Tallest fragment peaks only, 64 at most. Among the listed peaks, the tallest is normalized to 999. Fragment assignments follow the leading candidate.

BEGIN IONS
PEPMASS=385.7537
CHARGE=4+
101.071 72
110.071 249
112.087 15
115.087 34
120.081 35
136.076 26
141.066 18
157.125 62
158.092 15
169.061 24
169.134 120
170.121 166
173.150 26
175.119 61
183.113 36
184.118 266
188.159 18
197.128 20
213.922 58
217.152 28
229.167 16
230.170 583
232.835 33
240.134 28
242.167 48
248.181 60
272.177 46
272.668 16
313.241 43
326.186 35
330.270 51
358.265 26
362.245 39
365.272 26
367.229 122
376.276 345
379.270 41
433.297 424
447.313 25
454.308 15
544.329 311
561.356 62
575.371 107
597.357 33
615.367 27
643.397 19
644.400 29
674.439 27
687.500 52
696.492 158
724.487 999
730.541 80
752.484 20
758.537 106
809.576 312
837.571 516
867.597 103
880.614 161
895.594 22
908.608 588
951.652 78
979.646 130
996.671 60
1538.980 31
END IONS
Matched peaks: 724.487 [b2], 908.608 [b4], 230.170 [tag ion], 837.571 [b3], 433.297 [y2], 376.276 [y1], 809.576 [a3], 544.329 [y3-NH3], 184.118 [b1^2], 110.071 [imm(H)], 880.614 [a4], 696.492 [a2], 979.646 [b5], 367.229 [b1], 951.652 [a5], 101.071 [imm(Q)], 561.356 [y3], 242.167 [b2^3], 217.152 [y2^2], 615.367 [y4-NH3], 358.265 [y1-H2O], 272.668 [y3-NH3^2]
What it could be:
* (tmt)-HK(tmt)LAAQGK(tmt), 0.99
Modifications: a TMT 6/10/11-plex tag on the N-terminus, a TMT 6/10/11-plex tag on K2 and a TMT 6/10/11-plex tag on K8; Elemental formula: C61[13C]12H125N16[15N]3O16; Matched intensity: 75%; Cleavages seen: 7 of 7; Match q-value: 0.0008; Protein match: Glycine amidinotransferase, mitochondrial (GATM, P50440); Protein positions: 236-243; Neutral mass: 1538.986 Da; Residues the ladder does not order: none

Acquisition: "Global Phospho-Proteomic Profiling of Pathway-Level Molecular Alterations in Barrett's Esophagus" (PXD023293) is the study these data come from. The origin of the sample is Homo sapiens. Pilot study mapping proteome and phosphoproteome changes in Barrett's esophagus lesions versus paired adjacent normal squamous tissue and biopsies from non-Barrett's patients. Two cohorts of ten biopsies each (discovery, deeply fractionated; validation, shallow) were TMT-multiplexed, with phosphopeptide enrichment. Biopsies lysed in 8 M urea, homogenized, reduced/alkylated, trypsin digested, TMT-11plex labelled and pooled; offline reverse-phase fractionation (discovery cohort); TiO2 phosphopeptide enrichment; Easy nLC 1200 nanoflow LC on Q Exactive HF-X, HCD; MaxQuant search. The sample: material: esophageal biopsy; multiplexed: Barrett's esophagus, paired adjacent normal and non-Barrett's control biopsies. Proteins were subjected to digestion with trypsin. The instrument in this experiment was Q Exactive HF-X. Multiply charged fragments may be listed at their singly charged m/z, since the data were charge-deconvoluted.